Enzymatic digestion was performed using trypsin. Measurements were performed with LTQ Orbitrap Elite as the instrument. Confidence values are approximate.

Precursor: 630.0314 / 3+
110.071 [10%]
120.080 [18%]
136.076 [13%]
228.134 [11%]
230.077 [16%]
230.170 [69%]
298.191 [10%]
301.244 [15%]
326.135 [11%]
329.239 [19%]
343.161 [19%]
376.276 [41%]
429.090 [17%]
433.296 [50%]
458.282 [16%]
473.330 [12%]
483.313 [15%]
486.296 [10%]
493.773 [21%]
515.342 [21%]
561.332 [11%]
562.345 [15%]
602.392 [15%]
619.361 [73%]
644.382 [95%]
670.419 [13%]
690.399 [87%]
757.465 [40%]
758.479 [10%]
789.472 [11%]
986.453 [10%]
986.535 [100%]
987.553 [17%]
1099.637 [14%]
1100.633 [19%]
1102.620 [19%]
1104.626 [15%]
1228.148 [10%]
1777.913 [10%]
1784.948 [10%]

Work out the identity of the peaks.
228.134 -> int(LN) | 230.077 -> int(ND) | 230.170 -> whole tag | 301.244 -> a1 | 329.239 -> b1 | 343.161 -> int(LND) | 376.276 -> y1 | 433.296 -> y2 | 515.342 -> b3 | 562.345 -> y3 | 619.361 -> y4 | 644.382 -> b4 | 690.399 -> y5 | 757.465 -> b5 | 789.472 -> y6 | 986.535 -> b7

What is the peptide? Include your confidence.
[+229.1629]-VSVELNDLVAGEGK[+229.1629]
Probability correct: 99%
Could also be: none found

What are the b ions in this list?
b1, b3, b4, b5 and b7.

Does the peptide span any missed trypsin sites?
Missed sites: 0.

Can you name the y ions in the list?
y1, y2, y3, y4, y5 and y6.

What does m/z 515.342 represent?
The signal at m/z 515.342 corresponds to b3, namely the first 3 residues (VSV), charge 1+.